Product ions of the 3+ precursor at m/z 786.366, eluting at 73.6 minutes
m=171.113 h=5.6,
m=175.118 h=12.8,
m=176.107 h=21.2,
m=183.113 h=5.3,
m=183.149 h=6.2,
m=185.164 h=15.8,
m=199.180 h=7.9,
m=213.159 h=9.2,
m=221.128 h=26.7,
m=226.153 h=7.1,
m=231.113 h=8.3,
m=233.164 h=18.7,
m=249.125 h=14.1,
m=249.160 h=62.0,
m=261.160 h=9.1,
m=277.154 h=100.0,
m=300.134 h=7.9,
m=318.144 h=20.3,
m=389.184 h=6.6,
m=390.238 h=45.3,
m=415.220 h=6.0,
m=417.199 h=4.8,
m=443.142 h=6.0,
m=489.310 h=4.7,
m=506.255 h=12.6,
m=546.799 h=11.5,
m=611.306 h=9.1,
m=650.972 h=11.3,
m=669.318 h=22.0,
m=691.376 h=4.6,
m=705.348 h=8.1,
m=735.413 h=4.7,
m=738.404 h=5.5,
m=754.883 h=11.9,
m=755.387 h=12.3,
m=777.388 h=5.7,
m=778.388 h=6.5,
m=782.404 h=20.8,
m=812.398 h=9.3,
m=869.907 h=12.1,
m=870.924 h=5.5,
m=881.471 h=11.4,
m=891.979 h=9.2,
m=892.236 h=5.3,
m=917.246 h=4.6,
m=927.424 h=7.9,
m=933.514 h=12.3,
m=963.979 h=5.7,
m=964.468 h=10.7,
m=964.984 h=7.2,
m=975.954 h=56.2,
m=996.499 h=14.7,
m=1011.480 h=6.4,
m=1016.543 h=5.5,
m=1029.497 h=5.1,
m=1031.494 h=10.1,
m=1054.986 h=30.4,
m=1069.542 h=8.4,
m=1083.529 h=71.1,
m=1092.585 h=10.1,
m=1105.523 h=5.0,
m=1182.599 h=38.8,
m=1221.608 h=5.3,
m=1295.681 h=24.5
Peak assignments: y1 (175.118), a2 (221.128), b2-18 (231.113), b2 (249.125), b3-18 (318.144), b4-18 (389.184), int(PDDD) (443.142), y8^2 (546.799), y11^2 (705.348), y12^2 (754.883), y12^2 iso1 (755.387), y13^2 (812.398), y14^2 (869.907), y15^2 (927.424), y16^2 (975.954), y17^2 (1011.480), y18^2 (1054.986), y8 (1092.585), y19^2 (1105.523)
Leading candidate: FTSAPDDDVAMDEPFLQFRR (firm, 99%)
Elemental formula: C104H153N27O34S | Cleavages seen: 11 of 19 | Measured neutral mass: 2356.076 Da | Order taken from the database: A10-D12, E13-R19
Apparently also in the isolation window: LYLVSDVLYNSSAK, charge 2, m/z 786.42; its peaks: b2 (277.154), b3 (390.238), y5 (506.255), y6 (669.318), y7 (782.404), y8 (881.471), y9 (996.499), y10 (1083.529), y11 (1182.599), y12 (1295.681)

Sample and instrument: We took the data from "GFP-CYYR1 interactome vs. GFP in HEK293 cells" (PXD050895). Sample from Homo sapiens. The study asks which proteins interact with the previously uncharacterised protein CYYR1. HEK293 cells were transfected with GFP-CYYR1 or GFP alone, and lysates were purified on GFP-Trap resin and compared by label-free quantitative proteomics, with five biological replicates per condition. Enzymatic digestion was performed using trypsin. Instrument: Q Exactive HF-X, HCD.